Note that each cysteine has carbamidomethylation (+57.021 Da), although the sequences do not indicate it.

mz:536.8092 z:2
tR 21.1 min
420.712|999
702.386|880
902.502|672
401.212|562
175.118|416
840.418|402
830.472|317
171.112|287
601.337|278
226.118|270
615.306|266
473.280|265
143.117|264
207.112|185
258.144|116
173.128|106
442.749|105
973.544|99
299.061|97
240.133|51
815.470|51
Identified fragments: {"175.118": "y1 +R", "473.280": "y4 +AQV", "601.337": "y5 +Q", "702.386": "y6 +T", "815.470": "y7 +L", "902.502": "y8 +S", "973.544": "y9 +A", "171.112": "b2 +VA", "258.144": "b3 +S", "442.749": "y8-H2O 2+", "240.133": "b3-H2O", "143.117": "a2"}
Proposed peptide: VASLTQAQVR [99%]
Modifications: none; Formula: C45H81N15O15; Monoisotopic mass: 1071.6037 Da; Precursor error: +0.2 ppm; Bonds covered: 7 of 9; Observed mass: 1071.604 Da; Stretches of unproven order: A7-V9

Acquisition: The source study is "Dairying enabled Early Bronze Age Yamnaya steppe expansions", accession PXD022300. Experimental condition: organism: Homo sapiens; material: dental calculus (ancient). Proteolysis: trypsin. Spectra were acquired on Q Exactive HF.